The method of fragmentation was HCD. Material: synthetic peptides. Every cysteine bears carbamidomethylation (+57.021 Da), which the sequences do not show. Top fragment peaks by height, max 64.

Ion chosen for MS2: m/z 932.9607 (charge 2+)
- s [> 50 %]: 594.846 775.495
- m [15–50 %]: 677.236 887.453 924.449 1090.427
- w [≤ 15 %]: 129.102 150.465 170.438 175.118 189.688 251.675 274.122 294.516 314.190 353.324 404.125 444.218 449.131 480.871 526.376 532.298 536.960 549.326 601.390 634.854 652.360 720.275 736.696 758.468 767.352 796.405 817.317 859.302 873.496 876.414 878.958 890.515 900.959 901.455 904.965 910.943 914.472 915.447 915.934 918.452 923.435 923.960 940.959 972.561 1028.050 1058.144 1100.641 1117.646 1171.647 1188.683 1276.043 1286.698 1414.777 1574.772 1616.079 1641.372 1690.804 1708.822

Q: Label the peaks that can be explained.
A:
* 175.118 = y1
* 549.326 = y4
* 775.495 = y6
* 890.515 = y7
* 1117.646 = y9
* 1188.683 = y10
* 594.846 = y10++
* 652.360 = y11++
* 796.405 = y13++
* 876.414 = y14++
* 274.122 = b2
* 677.236 = b5
* 1090.427 = b9
* 1690.804 = b14
* 314.190 = y2-NH3
* 532.298 = y4-NH3
* 758.468 = y6-NH3
* 873.496 = y7-NH3
* 972.561 = y8-NH3
* 1171.647 = y10-NH3
* 1286.698 = y11-NH3
* 1574.772 = y13-NH3
* 859.302 = b7-NH3
* 923.960 = parent-H2O++
* 924.449 = parent-NH3++
* 404.125 = internal CQD

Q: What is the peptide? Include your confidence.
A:
#1 ICCQDAQVDLLAFRR (prob. 99%)

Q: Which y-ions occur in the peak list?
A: y1, y4, y6, y7, y9, y10, y11, y13 and y14.

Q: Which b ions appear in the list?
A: b2, b5, b9 and b14.

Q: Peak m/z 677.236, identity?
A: The m/z 677.236 peak is b5, meaning the first 5 residues (ICCQD), charge 1+.

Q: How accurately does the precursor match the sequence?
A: Expected m/z 932.9615; deviation -0.8 ppm.